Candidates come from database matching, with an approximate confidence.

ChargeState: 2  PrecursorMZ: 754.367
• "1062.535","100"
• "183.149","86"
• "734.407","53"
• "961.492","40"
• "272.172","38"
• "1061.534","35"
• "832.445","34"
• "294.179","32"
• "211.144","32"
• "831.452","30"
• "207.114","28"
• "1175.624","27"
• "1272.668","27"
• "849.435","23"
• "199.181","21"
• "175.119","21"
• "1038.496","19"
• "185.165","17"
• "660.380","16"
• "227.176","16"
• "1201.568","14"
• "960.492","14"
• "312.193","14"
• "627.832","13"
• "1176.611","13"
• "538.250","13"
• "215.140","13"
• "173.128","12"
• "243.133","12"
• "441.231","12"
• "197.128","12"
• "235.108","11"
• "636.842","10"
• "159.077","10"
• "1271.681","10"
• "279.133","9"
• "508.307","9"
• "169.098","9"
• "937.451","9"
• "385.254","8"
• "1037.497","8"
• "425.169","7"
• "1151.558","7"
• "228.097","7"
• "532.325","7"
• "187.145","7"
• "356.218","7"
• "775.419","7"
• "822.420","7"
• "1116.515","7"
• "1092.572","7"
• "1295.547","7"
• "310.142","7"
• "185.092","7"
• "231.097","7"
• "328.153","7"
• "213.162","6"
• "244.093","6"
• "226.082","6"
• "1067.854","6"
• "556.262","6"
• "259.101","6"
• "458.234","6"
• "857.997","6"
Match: ASSGNELDPETIFK (fairly confident, 90%)
PTMs: none
Elemental formula: C65H102N16O25
Theoretical neutral mass: 1506.7202 Da
Intensity explained: 12%
Observed mass: 1506.719 Da
Order not fixed by the main ion series: A1-S2, S3-L7, P9-E10, T11-I12, F13-K14
Interpreted peaks: 294.18: y2 +FK, 508.31: y4 +TI, 734.41: y6 +PE, 849.44: y7 +D, 159.08: b2 +AS, 228.10: b3-H2O
Further peaks fit a co-eluting peptide: YAPLTEGNQFLPR, charge 2, m/z 753.39; its peaks: 175.12: y1, 235.11: b2, 272.17: y2, 385.25: y3, 532.33: y4, 660.38: y5, 960.49: y8, 1061.53: y9

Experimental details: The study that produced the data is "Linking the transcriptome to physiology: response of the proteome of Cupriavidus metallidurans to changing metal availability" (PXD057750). Sample species: Cupriavidus metallidurans CH34. Experimental condition: medium: Tris-buffered mineral salt medium with sodium gluconate. Proteolysis: trypsin. Note that the data were acquired on Orbitrap Exploris 480 with HCD fragmentation.